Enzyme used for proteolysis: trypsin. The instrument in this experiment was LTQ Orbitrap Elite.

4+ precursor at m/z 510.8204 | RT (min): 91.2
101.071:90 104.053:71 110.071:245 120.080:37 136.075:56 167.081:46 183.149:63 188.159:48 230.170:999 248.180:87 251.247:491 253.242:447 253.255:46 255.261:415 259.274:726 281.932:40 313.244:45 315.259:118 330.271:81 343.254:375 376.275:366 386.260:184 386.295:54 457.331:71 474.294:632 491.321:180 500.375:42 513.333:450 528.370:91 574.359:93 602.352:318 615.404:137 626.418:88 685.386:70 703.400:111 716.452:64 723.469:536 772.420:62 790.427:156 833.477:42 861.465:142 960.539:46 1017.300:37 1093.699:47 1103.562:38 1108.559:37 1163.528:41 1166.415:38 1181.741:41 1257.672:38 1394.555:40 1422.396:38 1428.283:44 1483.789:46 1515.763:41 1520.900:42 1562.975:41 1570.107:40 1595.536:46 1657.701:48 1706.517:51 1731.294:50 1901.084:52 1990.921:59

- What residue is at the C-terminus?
  Residue: lysine (K).

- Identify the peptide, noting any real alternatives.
  (tmt)-IMQTSAVK(tmt)PLHK(tmt) - 99%

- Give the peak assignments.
  m/z 230.170: tag ion
m/z 474.294: b2
m/z 723.469: y4
m/z 513.333: y2
m/z 343.254: b1
m/z 376.275: y1
m/z 602.352: b3
m/z 110.071: immonium H
m/z 790.427: b5
m/z 861.465: b6
m/z 615.404: SAVK(tmt) internal
m/z 315.259: a1
m/z 703.400: b4
m/z 574.359: a3
m/z 528.370: AVK(tmt) internal
m/z 101.071: immonium Q
m/z 626.418: y3
m/z 457.331: VK(tmt) internal
m/z 104.053: immonium M
m/z 685.386: b4-H2O
m/z 772.420: b5-H2O
m/z 960.539: b7
m/z 833.477: a6

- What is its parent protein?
  Dynein heavy chain, axonemal (MGAL_10B085544, A0A8B6FT09), residues 1104 to 1115.